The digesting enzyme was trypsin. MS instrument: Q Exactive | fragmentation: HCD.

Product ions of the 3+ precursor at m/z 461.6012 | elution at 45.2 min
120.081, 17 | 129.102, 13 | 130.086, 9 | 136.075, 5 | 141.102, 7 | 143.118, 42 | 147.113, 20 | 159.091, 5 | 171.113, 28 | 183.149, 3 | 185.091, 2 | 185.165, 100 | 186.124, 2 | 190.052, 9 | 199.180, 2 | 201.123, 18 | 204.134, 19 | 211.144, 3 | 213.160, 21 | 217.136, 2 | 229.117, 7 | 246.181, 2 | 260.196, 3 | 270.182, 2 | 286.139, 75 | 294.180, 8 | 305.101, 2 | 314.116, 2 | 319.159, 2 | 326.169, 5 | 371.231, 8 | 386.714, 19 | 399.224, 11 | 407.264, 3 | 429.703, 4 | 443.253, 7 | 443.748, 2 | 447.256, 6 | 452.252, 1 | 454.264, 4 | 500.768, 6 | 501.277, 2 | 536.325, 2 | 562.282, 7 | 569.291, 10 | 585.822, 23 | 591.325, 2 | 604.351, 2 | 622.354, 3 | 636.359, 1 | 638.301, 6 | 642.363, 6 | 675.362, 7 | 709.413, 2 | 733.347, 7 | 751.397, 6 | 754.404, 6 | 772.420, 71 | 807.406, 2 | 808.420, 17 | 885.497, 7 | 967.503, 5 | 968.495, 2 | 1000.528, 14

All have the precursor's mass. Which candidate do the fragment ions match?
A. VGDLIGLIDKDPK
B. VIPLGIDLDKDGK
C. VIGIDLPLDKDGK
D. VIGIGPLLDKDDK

Candidate C.

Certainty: confident
Peak annotations:
y1	147.113
y2	204.134
y3	319.159
y4	447.256
y5	562.282
y6	675.362
y7	772.420
y7 2+	386.714
y8	885.497
y8 2+	443.253
y9	1000.528
y9 2+	500.768
y11 2+	585.822
y12 2+	642.363
b2	213.160
b3	270.182
y1-H2O	129.102
y1-NH3	130.086
y2-H2O	186.124
y7-H2O	754.404
a2	185.165
int(IG-CO)	143.118
int(IG)	171.113
int(LP-CO)	183.149
int(ID-CO)	201.123
int(LP)	211.144
int(ID)	229.117
int(GID)	286.139
int(DLP)	326.169
int(IGID)	399.224
int(PLDK)	454.264
int(PLDKD)	569.291